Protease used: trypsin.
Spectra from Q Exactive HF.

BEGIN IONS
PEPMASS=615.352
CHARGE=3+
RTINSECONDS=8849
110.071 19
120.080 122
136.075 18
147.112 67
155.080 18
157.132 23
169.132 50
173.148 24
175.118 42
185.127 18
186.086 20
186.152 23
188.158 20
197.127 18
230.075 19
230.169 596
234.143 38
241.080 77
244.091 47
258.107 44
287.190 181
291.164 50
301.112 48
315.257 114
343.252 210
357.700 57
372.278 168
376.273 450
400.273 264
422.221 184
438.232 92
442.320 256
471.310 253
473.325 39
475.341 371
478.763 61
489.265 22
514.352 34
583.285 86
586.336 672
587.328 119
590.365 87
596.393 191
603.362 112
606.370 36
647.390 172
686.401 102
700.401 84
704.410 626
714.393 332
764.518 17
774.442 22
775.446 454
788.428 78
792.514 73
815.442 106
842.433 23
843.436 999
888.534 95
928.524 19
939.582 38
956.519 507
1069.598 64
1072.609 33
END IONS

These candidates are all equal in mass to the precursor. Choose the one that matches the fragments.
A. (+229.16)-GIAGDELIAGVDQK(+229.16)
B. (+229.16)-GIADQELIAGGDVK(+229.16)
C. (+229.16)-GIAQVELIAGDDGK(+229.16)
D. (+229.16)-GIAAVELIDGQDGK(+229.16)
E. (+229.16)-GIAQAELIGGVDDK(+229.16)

B
Count of matched b and y ions: 6 for A, 15 for B, 4 for C, 4 for D and 4 for E.

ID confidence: 0.99
Peaks accounted for:
843.44: b6
586.34: b4
704.41: y5
230.17: cleaved tag
956.52: b7
775.45: y6
376.27: y1
475.34: y2
714.39: b5
400.27: b2
471.31: b3
287.19: b1
647.39: y4
372.28: a2
815.44: a6
686.40: y5-18
888.53: y7
590.37: y3
1069.60: b8
301.11: int(AGGD)
244.09: int(DQ)
258.11: int(QE)
157.13: int(IA-28)
186.09: int(AGG)
928.52: a7
230.08: int(GGD)
185.13: int(IA)